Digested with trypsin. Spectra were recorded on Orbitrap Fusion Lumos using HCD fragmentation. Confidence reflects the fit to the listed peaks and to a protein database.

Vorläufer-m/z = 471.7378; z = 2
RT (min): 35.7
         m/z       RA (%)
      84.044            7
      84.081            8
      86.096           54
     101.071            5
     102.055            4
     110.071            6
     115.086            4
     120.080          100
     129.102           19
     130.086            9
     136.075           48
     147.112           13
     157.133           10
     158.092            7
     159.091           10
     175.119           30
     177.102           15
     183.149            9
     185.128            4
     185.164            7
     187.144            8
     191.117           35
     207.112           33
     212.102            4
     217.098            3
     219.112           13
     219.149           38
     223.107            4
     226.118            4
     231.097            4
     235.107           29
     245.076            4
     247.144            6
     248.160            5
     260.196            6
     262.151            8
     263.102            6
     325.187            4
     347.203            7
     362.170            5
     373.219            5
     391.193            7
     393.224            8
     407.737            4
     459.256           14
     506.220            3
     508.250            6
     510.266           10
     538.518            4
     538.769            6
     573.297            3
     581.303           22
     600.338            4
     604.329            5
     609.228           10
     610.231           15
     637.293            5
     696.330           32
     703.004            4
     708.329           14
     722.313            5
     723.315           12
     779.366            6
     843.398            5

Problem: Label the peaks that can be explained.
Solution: {"imm(F)": 120.080, "imm(Y)": 136.075, "y1-NH3": 158.092, "y1": 175.119, "a2": 219.149, "b2": 247.144, "y3": 347.203, "b3": 362.170, "y4": 510.266, "y5": 581.303, "y6": 696.330, "y7": 843.398}

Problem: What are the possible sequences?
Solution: VFDAYATR
Confidence in the match: confident
Next best: nothing close